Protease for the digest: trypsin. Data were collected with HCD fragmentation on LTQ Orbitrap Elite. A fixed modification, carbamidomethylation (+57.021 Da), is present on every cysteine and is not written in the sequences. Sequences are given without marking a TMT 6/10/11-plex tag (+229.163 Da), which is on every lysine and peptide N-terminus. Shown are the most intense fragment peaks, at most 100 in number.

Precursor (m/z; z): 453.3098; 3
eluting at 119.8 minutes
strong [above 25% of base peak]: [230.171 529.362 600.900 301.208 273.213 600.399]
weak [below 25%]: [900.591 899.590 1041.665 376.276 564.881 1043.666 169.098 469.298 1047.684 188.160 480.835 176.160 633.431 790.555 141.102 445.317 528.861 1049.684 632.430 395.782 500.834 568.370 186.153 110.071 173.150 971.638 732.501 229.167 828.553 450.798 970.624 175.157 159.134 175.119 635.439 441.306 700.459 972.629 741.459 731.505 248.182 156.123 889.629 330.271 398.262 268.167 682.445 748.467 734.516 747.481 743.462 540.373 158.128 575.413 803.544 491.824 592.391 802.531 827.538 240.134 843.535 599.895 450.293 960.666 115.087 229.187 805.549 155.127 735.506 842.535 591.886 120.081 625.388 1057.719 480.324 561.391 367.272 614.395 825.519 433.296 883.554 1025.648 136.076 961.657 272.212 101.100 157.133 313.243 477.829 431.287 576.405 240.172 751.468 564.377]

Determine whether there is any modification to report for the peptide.
The answer is no.

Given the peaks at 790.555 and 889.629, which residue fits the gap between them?
Gap: 99.074 | Match: valine (V) | Residue mass: 99.068

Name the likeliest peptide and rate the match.
APAVGKK
ID confidence: secure, 99%

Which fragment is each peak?
mz,ion
230.171,cleaved tag
268.167,internal PAV
273.213,a1
301.208,b1
367.272,y2 2+
376.276,y1
395.782,y3 2+
398.262,b2
441.306,a3
445.317,y4 2+
469.298,b3
480.835,y5 2+
491.824,b6 2+
529.362,y6 2+
540.373,a4
568.370,b4
625.388,b5
682.445,internal PAVGK
790.555,y3
889.629,y4
960.666,y5
1057.719,y6

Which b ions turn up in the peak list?
b1, b2, b3, b4, b5 and b6.

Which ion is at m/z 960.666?
The ion observed at m/z 960.666 is y5. It represents the last 5 residues (AVGKK), charge 1+.

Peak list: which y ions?
y1, y2, y3, y4, y5 and y6.